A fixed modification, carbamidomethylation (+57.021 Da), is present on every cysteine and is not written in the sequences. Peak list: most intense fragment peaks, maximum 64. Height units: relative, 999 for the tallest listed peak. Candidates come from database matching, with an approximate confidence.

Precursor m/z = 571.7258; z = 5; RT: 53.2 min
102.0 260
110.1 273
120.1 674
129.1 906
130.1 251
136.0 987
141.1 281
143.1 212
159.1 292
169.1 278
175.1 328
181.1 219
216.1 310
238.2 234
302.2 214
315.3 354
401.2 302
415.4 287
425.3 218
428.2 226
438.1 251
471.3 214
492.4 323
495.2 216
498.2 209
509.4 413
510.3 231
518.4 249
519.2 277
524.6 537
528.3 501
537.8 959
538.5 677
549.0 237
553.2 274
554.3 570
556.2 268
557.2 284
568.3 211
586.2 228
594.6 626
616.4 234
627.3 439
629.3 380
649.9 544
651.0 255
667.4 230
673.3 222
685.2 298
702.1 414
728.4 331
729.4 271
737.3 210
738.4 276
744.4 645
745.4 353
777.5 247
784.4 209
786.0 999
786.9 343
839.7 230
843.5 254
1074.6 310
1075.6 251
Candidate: LKTVTSGGIQSVLPASQLGSSVDTKRPK [probable]
PTMs: none
Calculated monoisotopic mass: 2853.5924 Da
Precursor mass error: +0.1 ppm
Explained intensity: 29%
Cleavages seen: 8 of 27
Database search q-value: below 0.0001
Organism: Mus musculus
Residues whose order the peaks leave open: L1-L13, S16-L18, V22-D23, K25-K28
Marked peaks:
528.3 → y4
629.3 → y5 +T
843.5 → y7 +VD
509.4 → y9^2 +SS
1074.6 → y10 +G
702.1 → y13^2 +SQL
737.3 → y14^2 +A
786.0 → y15^2 +P
524.6 → y15^3
129.1 → y1-H2O
425.3 → b4-NH3
315.3 → a3
744.4 → y6 or b8
568.3 → precursor-H2O^5
1075.6 → y10+i

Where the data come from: Sample organism: Mus musculus. The digest was prepared with trypsin. Fragment m/z values are accurate only to about 0.5.